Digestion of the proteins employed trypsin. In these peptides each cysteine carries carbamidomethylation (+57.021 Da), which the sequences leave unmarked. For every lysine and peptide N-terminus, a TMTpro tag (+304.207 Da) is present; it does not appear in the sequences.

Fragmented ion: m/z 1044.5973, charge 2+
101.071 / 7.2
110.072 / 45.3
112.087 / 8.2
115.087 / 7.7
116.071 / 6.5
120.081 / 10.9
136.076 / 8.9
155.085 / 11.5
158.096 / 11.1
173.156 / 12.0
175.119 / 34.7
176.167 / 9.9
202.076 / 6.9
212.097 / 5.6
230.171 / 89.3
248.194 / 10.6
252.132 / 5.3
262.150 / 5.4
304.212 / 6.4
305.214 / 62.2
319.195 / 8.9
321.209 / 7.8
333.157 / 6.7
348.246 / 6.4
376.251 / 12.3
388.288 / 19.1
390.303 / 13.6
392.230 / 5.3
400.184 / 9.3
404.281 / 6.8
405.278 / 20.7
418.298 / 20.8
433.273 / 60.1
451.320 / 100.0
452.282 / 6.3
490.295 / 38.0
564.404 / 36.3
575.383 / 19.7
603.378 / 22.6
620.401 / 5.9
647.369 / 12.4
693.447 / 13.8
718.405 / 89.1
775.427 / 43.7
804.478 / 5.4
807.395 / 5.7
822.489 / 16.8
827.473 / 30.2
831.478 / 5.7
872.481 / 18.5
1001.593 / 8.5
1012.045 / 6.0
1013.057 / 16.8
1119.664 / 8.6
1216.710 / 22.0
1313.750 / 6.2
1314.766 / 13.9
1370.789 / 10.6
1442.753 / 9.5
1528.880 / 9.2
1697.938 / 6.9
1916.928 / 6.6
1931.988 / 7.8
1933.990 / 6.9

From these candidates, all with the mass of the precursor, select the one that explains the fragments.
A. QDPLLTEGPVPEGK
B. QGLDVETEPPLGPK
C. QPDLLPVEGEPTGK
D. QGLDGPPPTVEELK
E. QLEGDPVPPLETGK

D
Matched b and y ions by option: 2 for A, 6 for B, 2 for C, 13 for D and 2 for E.

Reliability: 99%
Assigned peaks: 101.071 (Q immonium); 252.132 (GPP internal); 305.214 (cleaved tag); 405.278 (a1); 433.273 (b1); 451.320 (y1); 490.295 (b2); 564.404 (y2); 575.383 (a3); 603.378 (b3); 693.447 (y3); 718.405 (b4); 775.427 (b5); 804.478 (y4-H2O); 822.489 (y4); 872.481 (b6); 1119.664 (y7); 1216.710 (y8); 1370.789 (y10)